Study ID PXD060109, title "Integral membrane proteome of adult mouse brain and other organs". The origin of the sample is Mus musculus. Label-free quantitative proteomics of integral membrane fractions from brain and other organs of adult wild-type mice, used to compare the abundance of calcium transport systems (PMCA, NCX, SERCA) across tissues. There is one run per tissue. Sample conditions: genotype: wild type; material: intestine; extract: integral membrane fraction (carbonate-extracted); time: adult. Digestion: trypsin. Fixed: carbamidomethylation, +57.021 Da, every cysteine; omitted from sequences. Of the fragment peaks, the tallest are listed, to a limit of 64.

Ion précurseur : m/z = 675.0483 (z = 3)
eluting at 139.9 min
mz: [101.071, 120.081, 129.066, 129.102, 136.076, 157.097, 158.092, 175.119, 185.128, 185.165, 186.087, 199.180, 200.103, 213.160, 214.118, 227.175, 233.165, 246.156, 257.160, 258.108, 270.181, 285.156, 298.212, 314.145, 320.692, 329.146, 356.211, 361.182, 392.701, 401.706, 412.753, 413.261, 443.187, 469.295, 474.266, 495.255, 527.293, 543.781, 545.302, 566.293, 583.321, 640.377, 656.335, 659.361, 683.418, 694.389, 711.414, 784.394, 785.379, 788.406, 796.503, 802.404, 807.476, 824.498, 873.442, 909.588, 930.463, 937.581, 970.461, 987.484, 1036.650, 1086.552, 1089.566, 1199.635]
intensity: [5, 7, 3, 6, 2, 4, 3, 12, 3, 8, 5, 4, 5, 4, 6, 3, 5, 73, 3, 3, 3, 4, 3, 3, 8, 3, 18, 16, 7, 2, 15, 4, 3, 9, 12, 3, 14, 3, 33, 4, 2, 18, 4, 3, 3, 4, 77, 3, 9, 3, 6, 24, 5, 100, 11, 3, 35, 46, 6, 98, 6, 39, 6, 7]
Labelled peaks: 101.071 imm Q, 129.066 int(GA), 129.102 int(VG-28), 157.097 int(VG), 158.092 y_1-17, 175.119 y_1, 185.128 int(LA), 185.165 int(IV-28), 186.087 int(GGA), 199.180 int(LL-28), 200.103 int(AQ), 213.160 int(IV), 214.118 int(VGG), 227.175 int(LL), 246.156 y_2, 258.108 int(QE), 270.181 int(IVG), 285.156 int(GNL), 298.212 int(LLA), 314.145 int(GGAQ), 320.692 b_7^2+, 329.146 int(AQE), 356.211 b_8^2+, 361.182 y_3, 392.701 y_7-18^2+, 401.706 y_7^2+, 412.753 b_9^2+, 469.295 b_10^2+, 474.266 y_4, 527.293 b_6, 543.781 y_11^2+, 545.302 y_5, 640.377 b_7, 656.335 y_6-18, 683.418 a_8, 694.389 b_8-17, 711.414 b_8, 784.394 y_7-18, 785.379 y_7-17, 796.503 a_9, 802.404 y_7, 807.476 b_9-17, 824.498 b_9, 873.442 y_8, 909.588 a_10, 930.463 y_9, 937.581 b_10, 970.461 y_10-17, 987.484 y_10, 1036.650 b_11, 1086.552 y_11, 1199.635 y_12
Assignment: KGGGNLLAIIVGGAQEALDAR
P(correct): 99%
PTMs: none
Molecular formula: C87H151N27O28
Theoretical neutral mass: 2022.1222 Da
Bond coverage: 14 of 20
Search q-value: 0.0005
Taxon: Mus musculus
Observed mass: 2022.123 Da